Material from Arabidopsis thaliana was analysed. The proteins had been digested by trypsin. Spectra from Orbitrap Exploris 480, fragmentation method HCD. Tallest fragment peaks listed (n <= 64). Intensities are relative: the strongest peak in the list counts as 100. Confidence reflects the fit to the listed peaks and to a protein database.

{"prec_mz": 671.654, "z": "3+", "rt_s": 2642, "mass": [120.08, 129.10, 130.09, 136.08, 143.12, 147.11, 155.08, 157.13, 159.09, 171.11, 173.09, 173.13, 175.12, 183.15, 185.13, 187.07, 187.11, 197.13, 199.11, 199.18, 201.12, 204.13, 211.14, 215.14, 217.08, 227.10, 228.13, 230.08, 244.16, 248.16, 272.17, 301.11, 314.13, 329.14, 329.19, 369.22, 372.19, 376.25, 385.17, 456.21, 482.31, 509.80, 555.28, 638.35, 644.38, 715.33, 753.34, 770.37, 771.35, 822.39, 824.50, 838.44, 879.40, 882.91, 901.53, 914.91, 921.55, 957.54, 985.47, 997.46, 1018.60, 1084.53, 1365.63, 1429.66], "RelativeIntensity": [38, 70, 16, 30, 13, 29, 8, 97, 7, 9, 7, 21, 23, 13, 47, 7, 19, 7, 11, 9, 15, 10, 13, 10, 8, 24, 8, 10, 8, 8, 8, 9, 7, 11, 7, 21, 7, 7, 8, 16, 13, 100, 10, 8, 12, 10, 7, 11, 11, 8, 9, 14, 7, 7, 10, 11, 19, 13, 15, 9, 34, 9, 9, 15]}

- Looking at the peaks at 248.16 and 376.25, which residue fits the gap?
  The residue matching the gap of 128.09 is lysine (K), residue mass 128.09.

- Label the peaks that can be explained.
  y1 147.11 | y2 248.16 | y3 376.25 | y5 638.35 | y7 838.44 | y8 985.47 | y9 1084.53 | y12 1429.66 | y12(2+) 715.33 | y16(2+) 879.40 | y17(2+) 914.91 | b2 185.13 | y1-H2O 129.10 | y1-NH3 130.09 | y17-CH4SO(2+) 882.91 | a2 157.13 | internal-DGG 230.08 | internal-ADGG 301.11 | internal-DGGV 329.14 | immonium F 120.08

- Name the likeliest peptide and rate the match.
  #1 ALADGGVTDEVM(ox)AEFDKTK - 99%

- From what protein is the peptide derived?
  3-oxoacyl-[acyl-carrier-protein] synthase II, chloroplastic (KAS2, Q9C9P4), residues 211 to 229; it is shared, with other genes numbering 2.

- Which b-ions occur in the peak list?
  b2.

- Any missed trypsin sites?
  Yes, 1: after K17.

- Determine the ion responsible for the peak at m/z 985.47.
  Ion: y8. m/z: 985.47. Corresponds to the last 8 residues (MAEFDKTK), charge 1+.